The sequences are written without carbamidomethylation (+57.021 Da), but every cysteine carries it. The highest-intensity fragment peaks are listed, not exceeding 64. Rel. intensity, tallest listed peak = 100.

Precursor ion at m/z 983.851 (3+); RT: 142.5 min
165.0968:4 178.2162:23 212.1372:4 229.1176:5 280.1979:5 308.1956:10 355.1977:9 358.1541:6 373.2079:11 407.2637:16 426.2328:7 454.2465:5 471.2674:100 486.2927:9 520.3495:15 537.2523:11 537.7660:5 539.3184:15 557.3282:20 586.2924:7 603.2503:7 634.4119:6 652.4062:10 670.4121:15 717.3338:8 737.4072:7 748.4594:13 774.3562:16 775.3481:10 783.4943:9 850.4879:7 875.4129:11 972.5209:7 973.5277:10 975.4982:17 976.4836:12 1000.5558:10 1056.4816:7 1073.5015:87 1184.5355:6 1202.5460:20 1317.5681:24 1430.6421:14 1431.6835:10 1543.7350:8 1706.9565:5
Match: LSTAIALIGCPPLVLLDEPTTGMDPQAR
Estimated confidence: 99%
Calculated mass: 2948.5351 Da
Share of listed intensity explained: 77%
Bond coverage: 16 of 27
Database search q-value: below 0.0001
Protein's organism: Homo sapiens
Fragment matches:
165.0968 4 ?
178.2162 23 ?
212.1372 4 ?
229.1176 5 int. LD
280.1979 5 ?
308.1956 10 int. PPL
355.1977 9 b4-H2O
358.1541 6 ?
373.2079 11 b4
407.2637 16 int. PPLV
426.2328 7 ?
454.2465 5 y4-NH3
471.2674 100 y4
486.2927 9 b5
520.3495 15 int. PPLVL
537.2523 11 y10^2+
537.7660 5 ?
539.3184 15 b6-H2O
557.3282 20 b6
586.2924 7 y5
603.2503 7 ?
634.4119 6 ?
652.4062 10 b7-H2O
670.4121 15 b7
717.3338 8 y6
737.4072 7 ?
748.4594 13 ?
774.3562 16 y7
775.3481 10 ?
783.4943 9 b8
850.4879 7 ?
875.4129 11 y8
972.5209 7 ?
973.5277 10 ?
975.4982 17 y18^2+
976.4836 12 ?
1000.5558 10 b10
1056.4816 7 y10-NH3
1073.5015 87 y10
1184.5355 6 y11-H2O
1202.5460 20 y11
1317.5681 24 y12
1430.6421 14 y13
1431.6835 10 ?
1543.7350 8 y14
1706.9565 5 ?

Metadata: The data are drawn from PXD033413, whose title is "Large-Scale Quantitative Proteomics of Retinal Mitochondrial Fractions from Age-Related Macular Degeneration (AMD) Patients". Species of origin: Homo sapiens. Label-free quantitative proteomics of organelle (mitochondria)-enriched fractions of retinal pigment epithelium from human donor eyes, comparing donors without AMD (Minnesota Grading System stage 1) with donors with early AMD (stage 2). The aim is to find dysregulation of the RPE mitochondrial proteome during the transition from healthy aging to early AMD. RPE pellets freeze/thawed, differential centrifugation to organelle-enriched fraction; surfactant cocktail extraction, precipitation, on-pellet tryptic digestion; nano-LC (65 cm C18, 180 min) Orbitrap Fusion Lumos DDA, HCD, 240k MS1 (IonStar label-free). The sample: material: retinal pigment epithelium, organelle-enriched fraction; clinical group: no AMD (Minnesota Grading System stage 1). Protease for the digest: trypsin. Spectrometer: Orbitrap Fusion Lumos.